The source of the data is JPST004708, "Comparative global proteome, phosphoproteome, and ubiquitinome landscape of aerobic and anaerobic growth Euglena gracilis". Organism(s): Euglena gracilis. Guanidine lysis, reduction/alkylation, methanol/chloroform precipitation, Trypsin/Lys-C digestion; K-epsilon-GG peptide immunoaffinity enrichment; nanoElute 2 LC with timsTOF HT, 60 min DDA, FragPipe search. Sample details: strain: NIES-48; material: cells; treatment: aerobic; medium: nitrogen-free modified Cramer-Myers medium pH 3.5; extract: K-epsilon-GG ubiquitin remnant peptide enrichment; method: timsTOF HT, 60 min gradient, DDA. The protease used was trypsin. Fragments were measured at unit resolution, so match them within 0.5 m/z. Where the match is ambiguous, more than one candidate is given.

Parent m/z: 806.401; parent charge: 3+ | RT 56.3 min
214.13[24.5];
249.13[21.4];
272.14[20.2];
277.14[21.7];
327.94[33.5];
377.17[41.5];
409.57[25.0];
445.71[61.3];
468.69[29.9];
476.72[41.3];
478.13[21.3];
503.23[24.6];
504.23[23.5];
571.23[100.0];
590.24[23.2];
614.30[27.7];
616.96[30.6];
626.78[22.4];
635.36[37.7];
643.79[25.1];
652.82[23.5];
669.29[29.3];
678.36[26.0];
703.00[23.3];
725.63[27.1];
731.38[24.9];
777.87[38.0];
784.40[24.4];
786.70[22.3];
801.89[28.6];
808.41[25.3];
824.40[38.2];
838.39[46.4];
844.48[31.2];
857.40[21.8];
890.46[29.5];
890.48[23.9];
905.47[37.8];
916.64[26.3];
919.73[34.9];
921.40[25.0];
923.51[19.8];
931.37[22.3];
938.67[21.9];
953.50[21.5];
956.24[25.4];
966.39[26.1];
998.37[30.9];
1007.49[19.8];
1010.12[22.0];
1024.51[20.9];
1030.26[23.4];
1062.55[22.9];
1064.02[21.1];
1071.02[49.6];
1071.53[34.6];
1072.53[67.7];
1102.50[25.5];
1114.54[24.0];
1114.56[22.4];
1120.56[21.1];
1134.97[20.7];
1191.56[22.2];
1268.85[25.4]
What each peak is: 678.36 y(6)+, 890.46 y(8)+, 445.71 y(8)++, 503.23 y(9)++, 652.82 y(12)++, 1071.02 y(21)++, 277.14 b(2)+, 1114.54 b(11)+, 614.30 b(12)++, 590.24 y(5)-NH3+, 1102.50 y(10)-NH3+, 249.13 a(2)+
Interpretation: LYPGGPFDPLGLANDPDAFAELK
Confidence: 0.90
Theoretical neutral mass: 2416.1951 Da
Share of listed intensity explained: 19%
Backbone bonds with an ion: 6 of 22
Protein match: Chlorophyll a/b binding protein (LHCPII, Q39726)
Neutral mass: 2416.181 Da
Residues whose order the peaks leave open: L1-Y2, P3-G11, A13-N14, P16-D17, A18-K23